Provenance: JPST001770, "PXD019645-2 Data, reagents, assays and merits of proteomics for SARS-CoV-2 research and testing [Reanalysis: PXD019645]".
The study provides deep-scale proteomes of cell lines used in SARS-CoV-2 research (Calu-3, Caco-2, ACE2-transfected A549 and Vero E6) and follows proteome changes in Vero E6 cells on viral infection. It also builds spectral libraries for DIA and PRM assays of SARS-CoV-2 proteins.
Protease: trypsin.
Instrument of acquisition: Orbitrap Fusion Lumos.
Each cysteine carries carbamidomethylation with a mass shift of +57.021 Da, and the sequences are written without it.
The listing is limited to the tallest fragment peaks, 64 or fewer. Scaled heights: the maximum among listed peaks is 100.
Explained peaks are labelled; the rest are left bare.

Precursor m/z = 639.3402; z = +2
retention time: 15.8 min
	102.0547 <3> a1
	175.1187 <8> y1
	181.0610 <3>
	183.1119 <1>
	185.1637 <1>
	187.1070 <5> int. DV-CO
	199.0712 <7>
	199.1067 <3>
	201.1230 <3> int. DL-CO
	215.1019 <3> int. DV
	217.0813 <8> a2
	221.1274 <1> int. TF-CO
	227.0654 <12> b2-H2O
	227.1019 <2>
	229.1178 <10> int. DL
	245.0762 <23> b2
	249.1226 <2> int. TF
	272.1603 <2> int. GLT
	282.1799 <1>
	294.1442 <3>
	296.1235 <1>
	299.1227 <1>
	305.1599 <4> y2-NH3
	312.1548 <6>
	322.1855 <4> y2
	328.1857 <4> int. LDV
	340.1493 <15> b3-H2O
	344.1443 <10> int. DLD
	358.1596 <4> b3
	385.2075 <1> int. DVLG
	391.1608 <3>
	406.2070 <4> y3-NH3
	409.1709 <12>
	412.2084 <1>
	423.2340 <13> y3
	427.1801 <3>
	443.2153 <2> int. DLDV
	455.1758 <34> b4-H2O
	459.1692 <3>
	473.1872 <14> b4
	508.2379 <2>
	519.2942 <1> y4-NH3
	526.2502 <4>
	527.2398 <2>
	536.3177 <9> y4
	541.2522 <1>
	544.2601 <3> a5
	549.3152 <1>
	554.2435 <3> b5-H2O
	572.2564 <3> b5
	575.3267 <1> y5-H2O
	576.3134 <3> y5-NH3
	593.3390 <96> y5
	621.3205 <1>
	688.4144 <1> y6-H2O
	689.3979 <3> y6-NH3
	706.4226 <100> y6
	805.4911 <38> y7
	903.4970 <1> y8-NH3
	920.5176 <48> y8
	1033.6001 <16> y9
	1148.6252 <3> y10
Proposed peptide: EDLDVLGLTFR (0.60) or EDIDVIGLTFR (0.35)